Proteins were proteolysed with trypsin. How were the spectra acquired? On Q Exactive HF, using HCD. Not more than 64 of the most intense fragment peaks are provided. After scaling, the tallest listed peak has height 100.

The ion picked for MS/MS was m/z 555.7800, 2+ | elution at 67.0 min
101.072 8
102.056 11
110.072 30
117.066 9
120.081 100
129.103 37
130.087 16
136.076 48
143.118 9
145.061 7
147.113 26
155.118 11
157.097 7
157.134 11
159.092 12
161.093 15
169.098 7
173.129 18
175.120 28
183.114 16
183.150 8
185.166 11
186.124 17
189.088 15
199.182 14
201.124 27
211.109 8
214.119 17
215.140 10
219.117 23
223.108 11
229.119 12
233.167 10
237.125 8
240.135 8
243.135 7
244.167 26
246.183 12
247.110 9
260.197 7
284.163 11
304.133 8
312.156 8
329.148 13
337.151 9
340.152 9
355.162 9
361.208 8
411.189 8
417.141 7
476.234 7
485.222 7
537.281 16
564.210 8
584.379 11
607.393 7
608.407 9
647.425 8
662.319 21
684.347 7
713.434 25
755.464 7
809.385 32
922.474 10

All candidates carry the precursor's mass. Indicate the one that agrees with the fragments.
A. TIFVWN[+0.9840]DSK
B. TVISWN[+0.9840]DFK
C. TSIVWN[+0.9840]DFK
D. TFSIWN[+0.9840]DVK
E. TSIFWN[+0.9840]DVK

(E)
The b and y ions that match come to 2 for A, 2 for B, 4 for C, 5 for D and 8 for E.

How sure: 99%
Explained peaks: 120.081: immonium F | 129.103: y1-H2O | 130.087: y1-NH3 | 147.113: y1 | 159.092: immonium W | 161.093: a2 | 189.088: b2 | 246.183: y2 | 284.163: b3-H2O | 361.208: y3 | 417.141: internal WN[+0.9840]D | 476.234: y4 | 564.210: internal FWN[+0.9840]D | 662.319: y5 | 809.385: y6 | 922.474: y7